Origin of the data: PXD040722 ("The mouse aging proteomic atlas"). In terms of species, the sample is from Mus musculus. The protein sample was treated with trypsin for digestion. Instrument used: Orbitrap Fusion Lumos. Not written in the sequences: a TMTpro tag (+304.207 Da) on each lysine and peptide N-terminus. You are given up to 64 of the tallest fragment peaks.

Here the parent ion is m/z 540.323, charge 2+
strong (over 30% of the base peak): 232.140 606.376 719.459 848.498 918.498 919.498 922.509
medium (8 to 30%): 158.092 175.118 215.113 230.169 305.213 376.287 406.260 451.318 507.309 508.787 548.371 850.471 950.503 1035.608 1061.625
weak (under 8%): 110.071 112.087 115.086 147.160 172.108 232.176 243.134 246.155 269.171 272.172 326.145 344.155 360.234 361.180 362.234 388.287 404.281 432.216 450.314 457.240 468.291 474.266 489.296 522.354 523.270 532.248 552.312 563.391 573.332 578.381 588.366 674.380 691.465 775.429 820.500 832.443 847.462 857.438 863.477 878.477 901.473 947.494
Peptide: TTVIEGR (near certain, 99%)
Modifications: only the fixed ones | Elemental formula: C40[13C]7H83N11[15N]2O15 | Share of listed intensity explained: 44% | Bonds covered: 6 of 6 | From protein: Large ribosomal subunit protein mL66 (Mrps18a, Q99N85) | Organism: Mus musculus | Precursor neutral mass: 1078.631 Da
Peak annotations: 175.118 (y1 +R), 232.140 (y2 +G), 361.180 (y3 +E), 474.266 (y4 +I), 573.332 (y5 +V), 674.380 (y6 +T), 406.260 (b1 +T), 507.309 (b2 +T), 606.376 (b3 +V), 719.459 (b4 +I), 848.498 (b5 +E), 158.092 (y1-NH3), 215.113 (y2-NH3), 344.155 (y3-NH3), 457.240 (y4-NH3), 489.296 (b2-H2O), 588.366 (b3-H2O), 578.381 (a3), 691.465 (a4), 243.134 (internal IE), 112.087 (imm R-NH3), 305.213 (intact tag)